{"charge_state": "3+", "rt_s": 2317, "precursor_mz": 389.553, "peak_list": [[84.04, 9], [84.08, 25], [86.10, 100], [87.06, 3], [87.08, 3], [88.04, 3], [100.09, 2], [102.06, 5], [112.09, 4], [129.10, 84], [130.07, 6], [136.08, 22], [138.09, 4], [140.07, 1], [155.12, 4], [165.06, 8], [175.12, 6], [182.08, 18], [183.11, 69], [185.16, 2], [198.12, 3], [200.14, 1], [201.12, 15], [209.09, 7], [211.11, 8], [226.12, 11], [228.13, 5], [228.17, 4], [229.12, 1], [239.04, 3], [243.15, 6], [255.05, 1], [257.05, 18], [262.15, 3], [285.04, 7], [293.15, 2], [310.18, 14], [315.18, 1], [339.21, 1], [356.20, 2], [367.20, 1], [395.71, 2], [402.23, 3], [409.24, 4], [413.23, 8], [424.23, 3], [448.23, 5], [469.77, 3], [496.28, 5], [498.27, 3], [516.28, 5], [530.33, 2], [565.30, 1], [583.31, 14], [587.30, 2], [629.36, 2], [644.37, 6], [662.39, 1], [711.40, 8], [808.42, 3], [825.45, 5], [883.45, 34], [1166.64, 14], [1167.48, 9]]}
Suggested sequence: EVINKSSVKY
Certainty: very high
Could also be: none found
Modified residues: none
Formula: C52H87N13O17
Explained intensity: 46%
Cleavages seen: 8 of 9
Source protein: DNA polymerase nu (POLN, Q7Z5Q5)
Neutral mass: 1165.637 Da
Peak identities: 84.04 -> imm E-18; 84.08 -> imm K-17; 86.10 -> imm L/I; 87.06 -> imm N; 102.06 -> a(1); 136.08 -> imm Y; 182.08 -> y(1); 201.12 -> a(2); 211.11 -> b(2)-18; 229.12 -> b(2); 293.15 -> y(2)-17; 310.18 -> y(2); 356.20 -> y(6)(2+); 402.23 -> internal-KSSV; 409.24 -> y(3); 413.23 -> y(7)(2+); 469.77 -> y(8)(2+); 496.28 -> y(4); 565.30 -> y(5)-18; 583.31 -> y(5); 711.40 -> y(6); 808.42 -> y(7)-17; 825.45 -> y(7); 1166.64 -> precursor

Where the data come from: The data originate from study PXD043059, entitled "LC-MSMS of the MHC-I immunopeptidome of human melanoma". The biological material was derived from Homo sapiens. Experimental condition: extract: MHC class I immunoprecipitated peptides. Keep in mind that nobody digested this sample with a protease before measuring it. Which instrument? orbitrap.